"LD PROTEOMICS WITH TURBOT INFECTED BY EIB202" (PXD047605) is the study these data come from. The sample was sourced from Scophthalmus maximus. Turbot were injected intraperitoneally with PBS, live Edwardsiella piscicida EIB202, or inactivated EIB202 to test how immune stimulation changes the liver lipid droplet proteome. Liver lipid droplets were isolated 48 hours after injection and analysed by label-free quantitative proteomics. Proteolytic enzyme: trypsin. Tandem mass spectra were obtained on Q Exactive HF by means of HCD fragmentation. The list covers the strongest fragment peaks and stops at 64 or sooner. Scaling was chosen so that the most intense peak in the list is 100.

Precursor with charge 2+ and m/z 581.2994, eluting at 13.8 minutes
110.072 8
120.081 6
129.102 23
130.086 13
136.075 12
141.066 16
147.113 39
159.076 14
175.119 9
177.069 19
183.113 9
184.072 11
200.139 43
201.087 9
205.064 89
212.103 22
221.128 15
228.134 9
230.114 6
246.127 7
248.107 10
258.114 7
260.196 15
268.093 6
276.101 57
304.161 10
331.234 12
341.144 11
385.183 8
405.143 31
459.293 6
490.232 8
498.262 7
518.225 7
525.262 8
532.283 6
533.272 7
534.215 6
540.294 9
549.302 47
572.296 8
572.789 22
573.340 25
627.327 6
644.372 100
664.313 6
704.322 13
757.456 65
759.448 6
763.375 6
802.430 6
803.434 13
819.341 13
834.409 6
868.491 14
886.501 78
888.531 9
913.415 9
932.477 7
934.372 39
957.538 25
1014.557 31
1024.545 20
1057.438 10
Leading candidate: M(ox)GAEIANQALK
ID confidence: 99%
PTMs: oxidation on M1; Formula: C48H84N14O17S; Theoretical neutral mass: 1160.5860 Da; Mass error: -1.5 ppm; Matched intensity: 68%; Bonds covered: 10 of 10; Measured neutral mass: 1160.584 Da
Fragment ions: [(147.113, "y1"), (260.196, "y2"), (331.234, "y3"), (459.293, "y4"), (573.340, "y5"), (644.372, "y6"), (757.456, "y7"), (886.501, "y8"), (957.538, "y9"), (1014.557, "y10"), (205.064, "b2"), (276.101, "b3"), (405.143, "b4"), (518.225, "b5"), (129.102, "y1-18"), (130.086, "y1-17"), (868.491, "y8-18"), (141.066, "b2-64"), (212.103, "b3-64"), (341.144, "b4-64"), (177.069, "a2"), (248.107, "a3"), (490.232, "a5"), (549.302, "p-64^2+"), (572.296, "p-18^2+"), (572.789, "p-17^2+"), (201.087, "internal AE"), (385.183, "internal ANQA")]